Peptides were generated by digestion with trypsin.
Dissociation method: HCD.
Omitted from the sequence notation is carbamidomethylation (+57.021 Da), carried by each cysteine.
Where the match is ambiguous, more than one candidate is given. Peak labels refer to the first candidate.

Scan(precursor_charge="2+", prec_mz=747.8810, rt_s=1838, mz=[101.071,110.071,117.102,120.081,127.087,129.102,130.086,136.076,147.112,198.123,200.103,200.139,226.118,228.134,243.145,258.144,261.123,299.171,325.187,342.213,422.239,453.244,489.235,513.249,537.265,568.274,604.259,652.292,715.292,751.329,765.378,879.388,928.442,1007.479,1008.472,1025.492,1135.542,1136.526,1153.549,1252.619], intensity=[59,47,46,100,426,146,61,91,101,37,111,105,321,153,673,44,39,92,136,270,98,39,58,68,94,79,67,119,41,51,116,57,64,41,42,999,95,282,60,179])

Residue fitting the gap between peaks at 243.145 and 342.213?
The residue matching the gap of 99.068 is valine (V), residue mass 99.068.

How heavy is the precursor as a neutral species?
From (m/z − 1.00728) × 2 we get 1493.747 Da.

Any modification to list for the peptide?
Yes, carbamylation on the N-terminus.

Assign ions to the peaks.
147.112,y1
422.239,y3
537.265,y4
652.292,y5
765.378,y6
928.442,y7
1025.492,y8
513.249,y8^2
1153.549,y9
1252.619,y10
243.145,b2
342.213,b3
129.102,y1-H2O
130.086,y1-NH3
258.144,y2-NH3
1007.479,y8-H2O
1008.472,y8-NH3
1135.542,y9-H2O
1136.526,y9-NH3
568.274,y9-H2O^2
226.118,b2-NH3
325.187,b3-NH3
453.244,b4-NH3
200.139,int(VQ-CO)
228.134,int(VQ)
261.123,int(PY)
489.235,int(PYLD)
604.259,int(PYLDD)
751.329,int(PYLDDF)
101.071,imm. Q
120.081,imm. F
136.076,imm. Y

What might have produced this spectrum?
[+43.0058]-AKVQPYLDDFQK
ID confidence: 0.98
Next best: none found